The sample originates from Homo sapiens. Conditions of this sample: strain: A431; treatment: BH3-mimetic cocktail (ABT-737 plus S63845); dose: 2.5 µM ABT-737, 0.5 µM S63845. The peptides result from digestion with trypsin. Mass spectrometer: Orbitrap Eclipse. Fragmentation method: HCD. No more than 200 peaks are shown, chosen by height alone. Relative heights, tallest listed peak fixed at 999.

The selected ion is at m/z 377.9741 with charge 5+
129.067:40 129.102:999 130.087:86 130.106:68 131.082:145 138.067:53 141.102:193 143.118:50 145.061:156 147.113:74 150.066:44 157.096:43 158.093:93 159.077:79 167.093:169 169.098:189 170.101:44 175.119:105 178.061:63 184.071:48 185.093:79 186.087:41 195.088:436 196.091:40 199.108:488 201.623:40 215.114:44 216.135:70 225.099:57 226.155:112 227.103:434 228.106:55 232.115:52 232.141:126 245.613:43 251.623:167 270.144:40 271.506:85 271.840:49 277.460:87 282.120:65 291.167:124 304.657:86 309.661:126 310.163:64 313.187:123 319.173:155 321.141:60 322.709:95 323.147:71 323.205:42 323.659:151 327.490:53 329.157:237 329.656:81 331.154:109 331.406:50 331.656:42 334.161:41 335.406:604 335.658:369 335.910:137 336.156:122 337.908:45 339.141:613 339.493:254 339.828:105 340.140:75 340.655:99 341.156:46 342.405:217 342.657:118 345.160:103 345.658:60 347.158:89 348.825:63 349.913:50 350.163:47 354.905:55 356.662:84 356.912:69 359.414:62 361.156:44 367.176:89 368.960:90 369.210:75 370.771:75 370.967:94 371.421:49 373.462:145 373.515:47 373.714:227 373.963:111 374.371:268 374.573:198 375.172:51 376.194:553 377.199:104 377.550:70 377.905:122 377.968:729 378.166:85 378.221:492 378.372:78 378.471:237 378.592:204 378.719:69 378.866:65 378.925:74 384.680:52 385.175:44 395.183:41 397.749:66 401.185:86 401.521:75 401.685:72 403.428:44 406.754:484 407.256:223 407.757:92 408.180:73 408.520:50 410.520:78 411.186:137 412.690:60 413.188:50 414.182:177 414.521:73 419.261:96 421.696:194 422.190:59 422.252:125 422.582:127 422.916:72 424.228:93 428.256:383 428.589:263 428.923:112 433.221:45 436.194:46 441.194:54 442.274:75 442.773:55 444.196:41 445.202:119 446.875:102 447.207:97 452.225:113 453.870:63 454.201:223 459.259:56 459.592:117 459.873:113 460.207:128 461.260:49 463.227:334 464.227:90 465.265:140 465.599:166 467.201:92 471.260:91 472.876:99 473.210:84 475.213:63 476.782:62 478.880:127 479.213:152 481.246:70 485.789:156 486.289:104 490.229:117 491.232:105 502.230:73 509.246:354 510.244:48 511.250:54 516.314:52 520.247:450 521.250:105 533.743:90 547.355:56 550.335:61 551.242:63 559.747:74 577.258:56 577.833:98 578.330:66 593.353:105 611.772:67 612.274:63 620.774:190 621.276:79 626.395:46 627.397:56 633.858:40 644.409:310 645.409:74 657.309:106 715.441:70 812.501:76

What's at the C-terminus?
R = arginine.

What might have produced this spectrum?
HGSGLGHSSSHGQHGSGSGR (confidence 99%)

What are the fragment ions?
b4 at 339.141, y4 at 376.194, y6 at 520.247, b2 at 195.088, b6 at 509.246, y5 at 463.227, p-H2O^5 at 374.371, y7++ at 329.157, b10++ at 454.201, p-NH3^5 at 374.573, y9++ at 421.696, y13++ at 620.774, y13+++ at 414.182, a2 at 167.093, y6-H2O++ at 251.623, y3 at 319.173, y15+++ M+1 at 479.213, b7++ at 323.659, internal HGQH at 460.207, y15+++ at 478.880, y2 at 232.141, b10-H2O++ at 445.202, y10++ at 490.229, y14+++ at 459.873, b5 at 452.225, y7 at 657.309, y6 M+1 at 521.250, y1 at 175.119, y4 M+1 at 377.199, a5 at 424.228, y1-NH3 at 158.093, y5 M+1 at 464.227, y11++ at 533.743, b8++ at 367.176, y7++ M+1 at 329.656, y13++ M+1 at 621.276, b13+++ at 410.520, internal HGQ at 323.147, y13-H2O++ at 611.772, b3 at 282.120, b11+++ at 348.825, b15+++ at 475.213, b12++ at 551.242, y13-H2O++ M+1 at 612.274, y9-H2O++ at 412.690, y12++ at 577.258, y5++ at 232.115, y9-H2O++ M+1 at 413.188, y2-NH3 at 215.114, y12+++ at 385.175, b2 M+1 at 196.091

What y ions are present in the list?
y1, y2, y3, y4, y5, y6, y7, y9, y10, y11, y12, y13, y14 and y15.